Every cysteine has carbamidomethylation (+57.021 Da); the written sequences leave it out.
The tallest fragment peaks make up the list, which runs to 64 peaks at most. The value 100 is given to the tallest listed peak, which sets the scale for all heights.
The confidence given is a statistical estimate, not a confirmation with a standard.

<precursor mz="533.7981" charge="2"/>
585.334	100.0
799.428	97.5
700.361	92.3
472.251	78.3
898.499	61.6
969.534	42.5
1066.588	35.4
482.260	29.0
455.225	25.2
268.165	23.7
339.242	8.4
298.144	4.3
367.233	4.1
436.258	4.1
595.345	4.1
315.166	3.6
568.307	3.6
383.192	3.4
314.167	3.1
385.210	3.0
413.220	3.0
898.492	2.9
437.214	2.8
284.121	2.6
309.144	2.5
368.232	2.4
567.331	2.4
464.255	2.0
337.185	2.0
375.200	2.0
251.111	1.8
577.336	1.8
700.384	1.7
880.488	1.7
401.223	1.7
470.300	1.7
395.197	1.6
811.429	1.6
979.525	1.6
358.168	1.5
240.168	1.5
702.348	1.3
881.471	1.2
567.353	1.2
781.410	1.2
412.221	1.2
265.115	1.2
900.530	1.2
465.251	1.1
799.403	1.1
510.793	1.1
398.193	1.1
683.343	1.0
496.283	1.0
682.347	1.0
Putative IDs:
- PAVVDIPAER | very strong, 99%
Mods: none
Elemental formula: C47H79N13O15
Theoretical neutral mass: 1065.5819 Da
Error: -0.2 ppm
Explained intensity: 90%
Bond coverage: 7 of 9
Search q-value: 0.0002
Taxon: Caulobacter vibrioides
Termini: one end was not made by the enzyme
Explained peaks: a3 (240.168); b3 (268.165); y3-NH3 (358.168); b4 (367.233); y3 (375.200); int. AVVD (385.210); y4-NH3 (455.225); b5-H2O (464.255); y4 (472.251); b5 (482.260); a6 (567.353); y5-NH3 (568.307); b6-H2O (577.336); y5 (585.334); b6 (595.345); y6-H2O (682.347); y6 (700.361); y7 (799.428); y8-H2O (880.488); y8-NH3 (881.471); y8 (898.499); y9 (969.534); prec (1066.588)

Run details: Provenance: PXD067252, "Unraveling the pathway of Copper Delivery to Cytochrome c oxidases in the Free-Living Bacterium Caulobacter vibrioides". This sample is of Caulobacter vibrioides NA1000 origin. Conditions of this sample: strain: NA1000; material: whole cells. Proteins were subjected to digestion with trypsin. MS instrument: timsTOF Pro.